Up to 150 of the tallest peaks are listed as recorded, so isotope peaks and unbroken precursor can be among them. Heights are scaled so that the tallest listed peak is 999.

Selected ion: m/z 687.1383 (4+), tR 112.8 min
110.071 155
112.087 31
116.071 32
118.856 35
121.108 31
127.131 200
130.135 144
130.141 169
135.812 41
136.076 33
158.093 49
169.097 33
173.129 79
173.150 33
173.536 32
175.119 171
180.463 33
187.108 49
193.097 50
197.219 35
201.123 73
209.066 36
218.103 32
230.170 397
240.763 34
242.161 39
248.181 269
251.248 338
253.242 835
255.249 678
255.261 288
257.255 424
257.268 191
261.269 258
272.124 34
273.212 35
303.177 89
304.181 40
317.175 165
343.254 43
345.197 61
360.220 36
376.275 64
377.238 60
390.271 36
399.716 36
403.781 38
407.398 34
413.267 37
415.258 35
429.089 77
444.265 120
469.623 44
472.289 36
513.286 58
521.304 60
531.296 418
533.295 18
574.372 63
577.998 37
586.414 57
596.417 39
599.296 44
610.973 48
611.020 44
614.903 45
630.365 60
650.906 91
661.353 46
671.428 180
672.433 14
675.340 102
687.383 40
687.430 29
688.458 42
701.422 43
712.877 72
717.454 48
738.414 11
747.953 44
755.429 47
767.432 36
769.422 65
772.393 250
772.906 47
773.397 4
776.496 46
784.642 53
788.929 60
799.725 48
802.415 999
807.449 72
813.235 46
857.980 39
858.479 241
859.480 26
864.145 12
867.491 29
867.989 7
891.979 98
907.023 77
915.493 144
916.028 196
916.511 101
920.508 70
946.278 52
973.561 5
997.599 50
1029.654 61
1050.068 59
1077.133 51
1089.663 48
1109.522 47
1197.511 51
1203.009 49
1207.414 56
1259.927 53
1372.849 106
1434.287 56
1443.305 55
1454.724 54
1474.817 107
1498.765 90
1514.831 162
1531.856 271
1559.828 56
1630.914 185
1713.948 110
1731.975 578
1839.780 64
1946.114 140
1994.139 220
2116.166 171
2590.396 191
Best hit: (tmt)-DVSVGDIVTVGEC(cam)RPLSK(tmt)TVR (99%)
Modified residues: a TMT 6/10/11-plex tag on the N-terminus, carbamidomethylation on C13 and a TMT 6/10/11-plex tag on K18; Theoretical neutral mass: 2744.5260 Da; Species: Cyprinodon variegatus; Neutral mass: 2744.524 Da
Peaks accounted for:
175.119 → y1
1029.654 → y7
1474.817 → y10
1531.856 → y11
1630.914 → y12
1731.975 → y13
577.998 → y13(3+)
916.028 → y14(2+)
611.020 → y14(3+)
2116.166 → y17
345.197 → b1
444.265 → b2
531.296 → b3
630.365 → b4
802.415 → b6
915.493 → b7
158.093 → y1-NH3
1514.831 → y11-NH3
807.449 → y12-NH3(2+)
1713.948 → y13-H2O
857.980 → y13-NH3(2+)
907.023 → y14-H2O(2+)
1050.068 → y17-NH3(2+)
513.286 → b3-H2O
272.124 → VGD internal
112.087 → Imm-R-NH3
230.170 → tag ion
127.131 → tag reporter
130.135 → tag reporter
130.141 → tag reporter

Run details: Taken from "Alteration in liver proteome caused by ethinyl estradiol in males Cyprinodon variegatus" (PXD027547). Sample source (organism): Cyprinodon variegatus. Sample conditions: run type: fraction series; material: liver; sex: male; TMT mix: 5 ethinyl estradiol 100 ng/L pools and 5 solvent control (DMSO) pools; time: 7 days exposure. Proteolytic enzyme: trypsin. Acquired on LTQ Orbitrap Elite.